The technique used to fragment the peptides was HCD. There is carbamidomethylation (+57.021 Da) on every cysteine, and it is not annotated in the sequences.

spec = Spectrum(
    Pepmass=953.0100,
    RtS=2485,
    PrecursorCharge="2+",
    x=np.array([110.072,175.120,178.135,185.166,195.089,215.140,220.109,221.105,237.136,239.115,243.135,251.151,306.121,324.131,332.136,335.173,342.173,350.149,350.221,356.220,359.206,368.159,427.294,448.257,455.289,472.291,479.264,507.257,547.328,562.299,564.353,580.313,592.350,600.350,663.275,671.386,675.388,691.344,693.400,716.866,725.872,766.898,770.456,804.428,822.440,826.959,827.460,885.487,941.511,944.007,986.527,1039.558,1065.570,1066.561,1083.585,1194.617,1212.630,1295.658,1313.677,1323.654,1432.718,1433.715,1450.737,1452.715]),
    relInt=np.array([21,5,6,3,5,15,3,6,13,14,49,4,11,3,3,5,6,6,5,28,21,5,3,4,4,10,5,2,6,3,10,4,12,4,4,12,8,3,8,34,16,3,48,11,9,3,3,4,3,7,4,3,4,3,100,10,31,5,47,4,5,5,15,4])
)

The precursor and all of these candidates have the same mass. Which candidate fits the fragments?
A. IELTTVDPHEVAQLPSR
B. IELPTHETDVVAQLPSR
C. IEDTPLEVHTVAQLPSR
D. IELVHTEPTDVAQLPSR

Answer: D (IELVHTEPTDVAQLPSR). Count of matched b and y ions: 10 for A, 10 for B, 10 for C and 19 for D.

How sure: very high, 99%
Fragment matches: 1083.585 = y10; 243.135 = b2; 770.456 = y7; 1313.677 = y12; 716.866 = y13-18(2+); 1212.630 = y11; 356.220 = b3; 110.072 = imm(H); 359.206 = y3; 725.872 = y13(2+); 1450.737 = y13; 215.140 = a2; 239.115 = int. HT; 237.136 = int. VH; 592.350 = b5; 671.386 = y6; 804.428 = b7-18; 1194.617 = y11-18; 564.353 = a5; 472.291 = y4; 822.440 = b7; 675.388 = b6-18; 693.400 = b6; 944.007 = parent-18(2+); 221.105 = int. HT-18; 350.149 = int. HTE-18; 479.264 = int. ELVH; 368.159 = int. HTE; 1433.715 = y13-18 13C; 175.120 = y1; 1432.718 = y13-18; 350.221 = int. LVH; 1295.658 = y12-18; 986.527 = y9; 600.350 = y5; 455.289 = b4; 885.487 = y8; 1065.570 = y10-18; 427.294 = a4; 1066.561 = y10-17; 766.898 = y14-17(2+)